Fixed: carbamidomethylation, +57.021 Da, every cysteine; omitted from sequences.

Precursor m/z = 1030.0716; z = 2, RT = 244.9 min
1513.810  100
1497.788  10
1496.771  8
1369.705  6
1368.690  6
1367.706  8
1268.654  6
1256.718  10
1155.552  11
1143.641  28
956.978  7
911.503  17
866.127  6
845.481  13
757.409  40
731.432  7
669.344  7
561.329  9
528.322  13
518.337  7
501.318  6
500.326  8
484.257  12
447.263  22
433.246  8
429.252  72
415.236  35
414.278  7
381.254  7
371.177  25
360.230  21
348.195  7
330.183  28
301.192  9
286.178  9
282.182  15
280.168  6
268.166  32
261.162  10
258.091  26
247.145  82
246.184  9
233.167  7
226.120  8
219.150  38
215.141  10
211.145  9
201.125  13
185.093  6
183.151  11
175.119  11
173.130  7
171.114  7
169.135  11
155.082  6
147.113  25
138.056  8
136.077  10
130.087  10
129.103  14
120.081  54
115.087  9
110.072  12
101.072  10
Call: VFLSVPCILGQNGISDLVK, 0.99
Elemental formula: C93H155N23O27S
Calculated monoisotopic mass: 2058.1183 Da
Precursor mass error: +5.0 ppm
Explained intensity: 67%
Bonds covered: 11 of 18
Measured neutral mass: 2058.129 Da
Stretches of unproven order: V1-F2, P6-C7, L9-Q11, G13-I14, S15-L17
Annotated peaks:
147.11,y1+
246.18,y2+
561.33,y5+
731.43,y7+
845.48,y8+
1143.64,y11+
1256.72,y12+
1513.81,y14+
757.41,y14++
247.15,b2+
360.23,b3+
447.26,b4+
129.10,y1-H2O+
130.09,y1-NH3+
1496.77,y14-NH3+
429.25,b4-H2O+
528.32,b5-H2O+
219.15,a2+
171.11,int. LG
173.13,int. LS-CO
201.13,int. LS
233.17,int. FL-CO
258.09,int. PC
261.16,int. FL
330.18,int. FLS-H2O
348.20,int. FLS
371.18,int. PCI
669.34,int. PCILGQ
101.07,immonium Q
120.08,immonium F

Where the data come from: The sample under study is from Homo sapiens. Sample conditions: material: cell line; strain: A2780. The data were collected using HCD fragmentation.